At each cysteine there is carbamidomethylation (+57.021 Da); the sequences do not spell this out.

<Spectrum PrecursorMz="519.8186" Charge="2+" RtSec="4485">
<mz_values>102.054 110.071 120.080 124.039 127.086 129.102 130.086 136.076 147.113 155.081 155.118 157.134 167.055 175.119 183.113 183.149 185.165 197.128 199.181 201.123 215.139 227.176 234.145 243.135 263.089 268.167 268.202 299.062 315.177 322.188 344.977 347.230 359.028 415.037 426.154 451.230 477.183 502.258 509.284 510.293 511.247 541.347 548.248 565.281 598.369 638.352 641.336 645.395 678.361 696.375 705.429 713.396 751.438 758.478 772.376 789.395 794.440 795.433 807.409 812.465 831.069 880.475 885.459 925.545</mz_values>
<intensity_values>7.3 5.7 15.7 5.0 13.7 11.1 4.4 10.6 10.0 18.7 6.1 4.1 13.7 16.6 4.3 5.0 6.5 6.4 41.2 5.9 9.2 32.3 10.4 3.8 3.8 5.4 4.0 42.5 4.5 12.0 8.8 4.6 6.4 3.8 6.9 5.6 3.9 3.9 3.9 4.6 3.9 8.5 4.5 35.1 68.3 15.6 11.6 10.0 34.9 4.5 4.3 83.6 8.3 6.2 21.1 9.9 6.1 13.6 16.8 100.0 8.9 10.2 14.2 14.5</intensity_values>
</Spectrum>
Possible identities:
#1 ILVN(deam)GPLGVR, 99%
Theoretical neutral mass: 1037.6233 Da
Error: -0.7 ppm
Intensity explained: 46%
Backbone bonds with an ion: 6 of 9
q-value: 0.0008
Source protein: Enoyl-CoA hydratase (g.4413, A0A1B6G1V9)
What each peak is:
175.119,y1
541.347,y5
598.369,y6
713.396,y7
812.465,y8
925.545,y9
227.176,b2
696.375,y7-NH3
795.433,y8-NH3
199.181,a2
127.086,int(GP-CO)
155.081,int(GP)
268.167,int(GPL)

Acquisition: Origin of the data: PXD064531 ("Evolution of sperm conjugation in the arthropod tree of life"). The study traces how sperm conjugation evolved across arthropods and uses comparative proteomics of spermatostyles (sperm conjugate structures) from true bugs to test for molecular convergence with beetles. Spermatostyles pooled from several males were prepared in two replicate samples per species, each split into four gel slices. Sample conditions: organism: Cuerna striata; material: spermatostyles (pooled from several males); extract: SDS-PAGE gel slice, in-gel tryptic digest; fraction: gel slice 4. Cleaved with trypsin. Instrument for these spectra: Orbitrap Fusion Lumos.